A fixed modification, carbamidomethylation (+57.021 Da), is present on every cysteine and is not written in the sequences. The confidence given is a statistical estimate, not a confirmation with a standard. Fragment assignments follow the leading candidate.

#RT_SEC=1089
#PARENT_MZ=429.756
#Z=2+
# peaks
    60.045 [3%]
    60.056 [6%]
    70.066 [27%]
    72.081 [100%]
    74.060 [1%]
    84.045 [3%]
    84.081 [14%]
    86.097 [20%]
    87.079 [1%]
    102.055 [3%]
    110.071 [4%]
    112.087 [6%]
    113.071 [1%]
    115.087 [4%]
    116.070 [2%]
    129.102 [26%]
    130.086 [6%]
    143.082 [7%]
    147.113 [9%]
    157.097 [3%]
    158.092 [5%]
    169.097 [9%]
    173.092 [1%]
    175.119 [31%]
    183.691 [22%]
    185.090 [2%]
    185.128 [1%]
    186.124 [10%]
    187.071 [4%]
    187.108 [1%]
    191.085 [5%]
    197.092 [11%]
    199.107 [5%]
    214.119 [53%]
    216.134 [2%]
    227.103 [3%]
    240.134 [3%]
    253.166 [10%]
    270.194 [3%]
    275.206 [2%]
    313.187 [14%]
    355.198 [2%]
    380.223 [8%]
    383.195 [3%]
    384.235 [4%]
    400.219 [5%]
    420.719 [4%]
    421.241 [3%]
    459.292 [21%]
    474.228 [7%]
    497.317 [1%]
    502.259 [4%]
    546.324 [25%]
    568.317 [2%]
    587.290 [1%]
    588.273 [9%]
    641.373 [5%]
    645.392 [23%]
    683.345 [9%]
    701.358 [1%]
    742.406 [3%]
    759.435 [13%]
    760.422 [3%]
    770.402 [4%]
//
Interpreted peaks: y(1) +K 147.11, y(2) +K 275.21, y(4) +PS 459.29, y(5) +S 546.32, y(6) +V 645.39, y(7) +N 759.44, y(7)^2 380.22, b(2) +VN 214.12, b(3) +V 313.19, b(4) +S 400.22, y(1)-H2O 129.10, y(1)-NH3 130.09, y(7)-NH3 742.41, b(2)-NH3 197.09, b(4)-NH3 383.20, a(2) 186.12, p-NH3^2 421.24, int(SP-CO) 157.10, int(VS-H2O) 169.10, int(SP) 185.09, int(VS) 187.11, int(SK) 216.13, immonium S 60.05, immonium P 70.07, immonium V 72.08, immonium K-NH3 84.08
Potential peptides:
1) VNVSPSKK, very high, 99%
Mods: none
Calculated mass: 857.4971 Da
Share of listed intensity explained: 66%
Backbone bonds with an ion: 6 of 7
Protein: HLA class II histocompatibility antigen, DP beta 1 chain (HLA-DPB1, P04440)
Observed mass: 857.497 Da

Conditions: Origin (species): Homo sapiens. Experimental condition: material: high-grade serous ovarian tumour tissue; clinical group: high-grade serous ovarian cancer. Protease: trypsin. The spectra were recorded with HCD fragmentation.